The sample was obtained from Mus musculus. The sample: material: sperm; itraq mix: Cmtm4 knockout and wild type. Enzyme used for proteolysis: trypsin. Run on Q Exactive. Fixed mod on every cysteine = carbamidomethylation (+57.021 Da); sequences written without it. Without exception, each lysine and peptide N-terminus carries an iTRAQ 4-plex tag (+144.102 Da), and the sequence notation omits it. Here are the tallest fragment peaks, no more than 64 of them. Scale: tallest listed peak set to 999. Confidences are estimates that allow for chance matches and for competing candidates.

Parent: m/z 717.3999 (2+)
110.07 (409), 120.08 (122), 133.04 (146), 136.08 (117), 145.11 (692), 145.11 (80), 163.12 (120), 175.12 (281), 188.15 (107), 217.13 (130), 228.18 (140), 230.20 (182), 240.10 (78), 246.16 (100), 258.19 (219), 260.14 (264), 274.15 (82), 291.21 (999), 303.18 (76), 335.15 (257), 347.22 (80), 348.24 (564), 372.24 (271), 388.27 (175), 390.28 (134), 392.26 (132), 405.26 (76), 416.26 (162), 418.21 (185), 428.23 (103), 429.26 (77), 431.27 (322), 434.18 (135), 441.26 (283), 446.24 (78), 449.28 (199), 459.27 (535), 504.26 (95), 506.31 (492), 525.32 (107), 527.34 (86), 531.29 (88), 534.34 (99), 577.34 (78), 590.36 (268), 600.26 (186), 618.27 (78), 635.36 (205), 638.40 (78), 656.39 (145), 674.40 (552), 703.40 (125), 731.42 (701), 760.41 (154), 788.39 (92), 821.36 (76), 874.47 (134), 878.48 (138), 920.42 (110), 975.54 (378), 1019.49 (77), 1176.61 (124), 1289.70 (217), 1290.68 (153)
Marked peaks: y1 = 291.21 | y2 = 348.24 | y3 = 449.28 | y4 = 506.31 | y5 = 577.34 | y6 = 674.40 | y7 = 731.42 | y8 = 878.48 | y9 = 975.54 | y12 = 1176.61 | b1 = 258.19 | b3 = 372.24 | b4 = 459.27 | b6 = 703.40 | b7 = 760.41 | y3-18 = 431.27 | y6-18 = 656.39 | b4-18 = 441.26 | a1 = 230.20 | imm. F = 120.08 | tag ion = 145.11
Assignment: LGGSPFGPAGTGK (99%)
Elemental formula: C59[13C]6H104N16[15N]2O18; Monoisotopic mass: 1432.7918 Da; Precursor mass error: -4.6 ppm; Intensity explained: 55%; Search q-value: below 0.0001; Species: Mus musculus